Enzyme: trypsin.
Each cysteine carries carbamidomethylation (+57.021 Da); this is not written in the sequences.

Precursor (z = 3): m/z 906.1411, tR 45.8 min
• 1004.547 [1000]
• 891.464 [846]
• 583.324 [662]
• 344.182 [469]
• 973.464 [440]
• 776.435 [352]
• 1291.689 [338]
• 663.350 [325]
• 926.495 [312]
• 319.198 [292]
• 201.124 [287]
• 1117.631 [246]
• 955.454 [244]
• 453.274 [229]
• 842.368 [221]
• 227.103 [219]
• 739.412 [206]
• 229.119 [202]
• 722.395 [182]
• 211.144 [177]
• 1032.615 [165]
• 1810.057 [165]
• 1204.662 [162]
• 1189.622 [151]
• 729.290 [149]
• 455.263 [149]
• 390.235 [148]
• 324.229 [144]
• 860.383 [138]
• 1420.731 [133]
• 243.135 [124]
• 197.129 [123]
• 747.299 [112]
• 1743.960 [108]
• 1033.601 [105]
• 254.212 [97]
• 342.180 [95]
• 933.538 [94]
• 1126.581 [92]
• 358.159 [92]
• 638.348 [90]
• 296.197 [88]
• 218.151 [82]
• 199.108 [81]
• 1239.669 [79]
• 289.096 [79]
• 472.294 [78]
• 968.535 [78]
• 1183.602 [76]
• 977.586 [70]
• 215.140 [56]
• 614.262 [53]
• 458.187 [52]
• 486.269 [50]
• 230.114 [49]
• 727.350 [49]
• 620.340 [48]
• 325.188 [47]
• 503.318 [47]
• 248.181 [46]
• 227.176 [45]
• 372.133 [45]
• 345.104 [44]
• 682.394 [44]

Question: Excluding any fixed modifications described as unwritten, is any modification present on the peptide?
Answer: Negative.

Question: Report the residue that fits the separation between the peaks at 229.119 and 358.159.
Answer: The difference is 129.040, which corresponds to glutamate (E), residue mass 129.043.

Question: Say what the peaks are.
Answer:
  218.151 y2
  319.198 y3
  390.235 y4
  503.318 y5
  663.350 y6
  776.435 y7
  891.464 y8
  1004.547 y9
  1117.631 y10
  1204.662 y11
  1291.689 y12
  1420.731 y13
  1743.960 y16
  229.119 b2
  358.159 b3
  747.299 b6
  860.383 b7
  973.464 b8
  1183.602 b10
  729.290 b6-H2O
  842.368 b7-H2O
  955.454 b8-H2O
  201.124 a2
  197.129 int(TI-H2O)
  211.144 int(LP)
  215.140 int(TI)
  227.176 int(IL)
  230.114 int(QT)
  243.135 int(IE)
  289.096 int(CQ)
  324.229 int(ILP)
  453.274 int(PLLE)

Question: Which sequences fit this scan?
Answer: DIECQTILPLLESSLLDLCLATAK, 0.99

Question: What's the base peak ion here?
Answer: Identity of m/z 1004.547: y9 - the last 9 residues (LDLCLATAK), charge 1+.

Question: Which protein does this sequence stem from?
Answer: Phosphoribosylamine--glycine ligase (purD, O25817, Helicobacter pylori), residues 289 to 312.

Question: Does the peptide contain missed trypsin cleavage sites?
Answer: No, none.